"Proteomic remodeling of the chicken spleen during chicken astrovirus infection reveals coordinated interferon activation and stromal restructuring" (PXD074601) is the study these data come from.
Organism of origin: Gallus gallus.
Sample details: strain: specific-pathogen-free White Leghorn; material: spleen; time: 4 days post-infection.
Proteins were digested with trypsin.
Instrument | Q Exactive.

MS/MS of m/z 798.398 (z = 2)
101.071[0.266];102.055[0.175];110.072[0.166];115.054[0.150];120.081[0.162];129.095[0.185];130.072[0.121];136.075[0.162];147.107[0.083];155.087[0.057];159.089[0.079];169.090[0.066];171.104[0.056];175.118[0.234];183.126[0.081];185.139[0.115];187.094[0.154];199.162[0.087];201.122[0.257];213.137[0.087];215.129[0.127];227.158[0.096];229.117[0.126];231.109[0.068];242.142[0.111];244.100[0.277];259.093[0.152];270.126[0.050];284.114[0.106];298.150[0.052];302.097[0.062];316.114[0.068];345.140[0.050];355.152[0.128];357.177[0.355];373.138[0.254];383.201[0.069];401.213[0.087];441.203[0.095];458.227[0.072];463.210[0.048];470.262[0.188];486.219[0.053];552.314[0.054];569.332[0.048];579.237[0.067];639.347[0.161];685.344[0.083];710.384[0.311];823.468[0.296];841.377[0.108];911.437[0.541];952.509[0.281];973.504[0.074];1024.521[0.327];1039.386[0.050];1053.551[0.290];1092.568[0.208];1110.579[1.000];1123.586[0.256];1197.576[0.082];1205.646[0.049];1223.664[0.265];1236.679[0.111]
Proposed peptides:
- GGEELGTEIASTLYR (prob. 0.99)
Mods: none | Monoisotopic mass: 1594.7839 Da | Matched intensity: 39% | Backbone bonds with an ion: 9 of 14 | Taxon: Gallus gallus
Fragment matches: 1110.579 -> y10; 710.384 -> y6; 823.468 -> y7; 1053.551 -> y9; 952.509 -> y8; 1223.664 -> y11; 373.138 -> b4; 175.118 -> y1; 1092.568 -> y10-18; 102.055 -> imm E; 136.075 -> imm Y; 639.347 -> y5; 458.227 -> a5; 316.114 -> internal-GEE; 552.314 -> y4; 486.219 -> b5; 345.140 -> a4; 1205.646 -> y11-18
Probably mixed in: DLQLVLPEHFPER, 2+, precursor 796.93. Ions: 229.117 -> b2; 357.177 -> b3; 401.213 -> y3; 470.262 -> b4; 569.332 -> b5; 685.344 -> y5; 911.437 -> y7; 1024.521 -> y8; 1123.586 -> y9; 1236.679 -> y10